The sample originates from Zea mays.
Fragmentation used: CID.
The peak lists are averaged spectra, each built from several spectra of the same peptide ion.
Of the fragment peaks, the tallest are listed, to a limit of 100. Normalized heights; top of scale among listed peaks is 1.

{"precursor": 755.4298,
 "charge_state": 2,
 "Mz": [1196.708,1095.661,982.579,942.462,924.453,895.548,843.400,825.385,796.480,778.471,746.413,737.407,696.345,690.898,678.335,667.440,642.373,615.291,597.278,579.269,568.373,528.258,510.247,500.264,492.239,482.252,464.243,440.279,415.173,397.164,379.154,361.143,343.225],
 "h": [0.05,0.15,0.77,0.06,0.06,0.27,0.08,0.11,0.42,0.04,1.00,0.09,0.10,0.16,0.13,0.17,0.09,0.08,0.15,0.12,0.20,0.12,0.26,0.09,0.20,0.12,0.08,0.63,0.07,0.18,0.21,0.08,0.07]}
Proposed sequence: EPSTISVEVKPPVK
Conf.: very strong, 99%
Elemental formula: C68H116N16O22
Residues whose order the peaks leave open: P12-K14
Interpreted peaks: y3 +PVK 343.225, y4 +P 440.279, y5 +K 568.373, y6 +V 667.440, y7 +E 796.480, y8 +V 895.548, y9 +S 982.579, y10 +I 1095.661, y11 +T 1196.708, y12²⁺ +S 642.373, y13²⁺ +P 690.898, b4 415.173, b5 +I 528.258, b6 +S 615.291, b8 +VE 843.400, b9 +V 942.462, y7-H2O 778.471, b4-H2O 397.164, b5-H2O 510.247, b6-H2O 597.278, b7-H2O 696.345, b8-H2O 825.385, b9-H2O 924.453, a5 500.264, p-H2O²⁺ 746.413